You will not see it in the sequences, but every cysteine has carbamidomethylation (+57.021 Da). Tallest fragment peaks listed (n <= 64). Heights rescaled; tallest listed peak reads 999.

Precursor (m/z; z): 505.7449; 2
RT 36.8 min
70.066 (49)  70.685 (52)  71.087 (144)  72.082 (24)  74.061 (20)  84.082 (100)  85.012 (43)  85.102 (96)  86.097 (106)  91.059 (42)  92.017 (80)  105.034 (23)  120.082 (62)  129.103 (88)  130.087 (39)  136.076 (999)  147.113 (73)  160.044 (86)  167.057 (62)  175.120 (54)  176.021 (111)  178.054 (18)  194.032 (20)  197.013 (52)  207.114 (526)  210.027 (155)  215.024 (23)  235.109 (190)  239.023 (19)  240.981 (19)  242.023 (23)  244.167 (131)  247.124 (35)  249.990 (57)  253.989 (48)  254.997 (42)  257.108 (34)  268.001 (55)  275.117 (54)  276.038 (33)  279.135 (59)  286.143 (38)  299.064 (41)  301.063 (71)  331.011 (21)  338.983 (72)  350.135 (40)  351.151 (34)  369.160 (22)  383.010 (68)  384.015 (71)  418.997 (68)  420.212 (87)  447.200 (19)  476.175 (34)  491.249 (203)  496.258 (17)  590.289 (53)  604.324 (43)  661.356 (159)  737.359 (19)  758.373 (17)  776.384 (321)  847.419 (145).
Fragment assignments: 147.11 = y1 +K, 420.21 = y4 +GSE, 491.25 = y5 +A, 604.32 = y6 +I, 661.36 = y7 +G, 776.38 = y8 +N[Deamidated], 847.42 = y9 +A, 235.11 = b2 +YA, 350.14 = b3 +N[Deamidated], 129.10 = y1-H2O, 130.09 = y1-NH3, 758.37 = y8-H2O, 207.11 = a2, 286.14 = internal-N[Deamidated]GI, 84.08 = immonium K-NH3, 86.10 = immonium L/I, 136.08 = immonium Y
Leading candidate: YAN[Deamidated]GIAGSEK - near certain
PTMs: deamidation on N3
Monoisotopic mass: 1009.4716 Da
Cleavages seen: 7 of 9
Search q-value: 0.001
Neutral mass: 1009.475 Da

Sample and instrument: Digested with trypsin. Instrument = Q Exactive.